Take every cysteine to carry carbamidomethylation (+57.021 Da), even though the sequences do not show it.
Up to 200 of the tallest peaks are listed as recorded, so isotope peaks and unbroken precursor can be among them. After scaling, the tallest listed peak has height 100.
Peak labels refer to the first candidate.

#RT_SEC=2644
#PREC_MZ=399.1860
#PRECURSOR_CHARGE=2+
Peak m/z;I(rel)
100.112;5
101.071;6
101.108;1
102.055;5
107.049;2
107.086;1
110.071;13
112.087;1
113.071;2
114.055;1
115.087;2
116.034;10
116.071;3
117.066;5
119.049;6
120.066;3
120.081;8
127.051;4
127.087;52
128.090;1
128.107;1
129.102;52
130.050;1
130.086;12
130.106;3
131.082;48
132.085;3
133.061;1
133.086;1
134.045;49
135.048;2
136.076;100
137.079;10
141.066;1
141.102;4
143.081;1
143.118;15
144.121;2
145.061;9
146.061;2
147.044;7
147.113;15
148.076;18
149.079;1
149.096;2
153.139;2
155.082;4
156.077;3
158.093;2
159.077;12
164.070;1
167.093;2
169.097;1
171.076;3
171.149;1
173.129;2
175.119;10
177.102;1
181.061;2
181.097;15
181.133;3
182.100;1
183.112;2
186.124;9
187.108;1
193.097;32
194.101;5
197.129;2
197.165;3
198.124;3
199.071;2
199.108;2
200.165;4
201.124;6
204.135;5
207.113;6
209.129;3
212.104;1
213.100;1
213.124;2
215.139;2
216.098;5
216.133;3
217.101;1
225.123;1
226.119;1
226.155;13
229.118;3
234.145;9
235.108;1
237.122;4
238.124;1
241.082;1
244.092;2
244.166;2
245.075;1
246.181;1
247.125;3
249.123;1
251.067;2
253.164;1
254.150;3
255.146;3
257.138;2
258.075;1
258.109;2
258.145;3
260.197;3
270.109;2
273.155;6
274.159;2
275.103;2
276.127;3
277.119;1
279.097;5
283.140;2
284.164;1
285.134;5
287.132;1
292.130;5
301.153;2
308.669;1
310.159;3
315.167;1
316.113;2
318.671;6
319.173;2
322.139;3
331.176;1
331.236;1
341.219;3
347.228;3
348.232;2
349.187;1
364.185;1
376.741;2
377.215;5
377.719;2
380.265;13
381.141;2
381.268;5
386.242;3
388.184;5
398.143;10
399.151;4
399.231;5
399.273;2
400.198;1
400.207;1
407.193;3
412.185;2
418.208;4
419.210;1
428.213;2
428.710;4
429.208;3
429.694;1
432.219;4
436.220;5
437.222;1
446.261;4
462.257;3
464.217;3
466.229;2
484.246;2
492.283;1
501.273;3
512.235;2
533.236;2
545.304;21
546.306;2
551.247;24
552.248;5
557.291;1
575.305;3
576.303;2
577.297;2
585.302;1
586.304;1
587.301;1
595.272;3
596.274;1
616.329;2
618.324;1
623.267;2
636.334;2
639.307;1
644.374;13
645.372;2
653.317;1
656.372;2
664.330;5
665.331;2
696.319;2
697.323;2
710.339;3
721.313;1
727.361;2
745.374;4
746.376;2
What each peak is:
y1 +D	134.045
y2 +L	247.125
y5 +KYD	653.317
y6 +G	710.339
b2 +SG	145.061
b3 +K	273.155
b4 +Y	436.220
b5 +D	551.247
b5^2	276.127
b6 +L	664.330
y1-18	116.034
y2-18	229.118
b2-18	127.051
b3-18	255.146
b4-18	418.208
b5-18	533.236
a2	117.066
a6	636.334
internal GKY	349.187
internal KYD	407.193
internal GKYD	464.217
immonium K	101.108
immonium Y	136.076
y1+i	135.048
immonium Y+i	137.079
b3+i	274.159
b4-18+i	419.210
b4+i	437.222
b5+i	552.248
b6+i	665.331
Possible peptides:
  SGKYDLD: confident
Molecular formula: C34H52N8O14
Precursor mass error: -3.6 ppm
Share of listed intensity explained: 27%
Backbone bonds with an ion: 6 of 6
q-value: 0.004
Source protein: Alpha-enolase (ENO1, P06733)
Precursor neutral mass: 796.357 Da
Peptide ends: one end was not made by the enzyme
Order not shown by the fragments: none

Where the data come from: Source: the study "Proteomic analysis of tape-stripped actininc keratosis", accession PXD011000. The material is from Homo sapiens. Experimental condition: material: skin stratum corneum (tape strip); clinical group: actinic keratosis lesion. Digestion of the proteins employed trypsin. The instrument was Q Exactive, and the fragmentation method was HCD.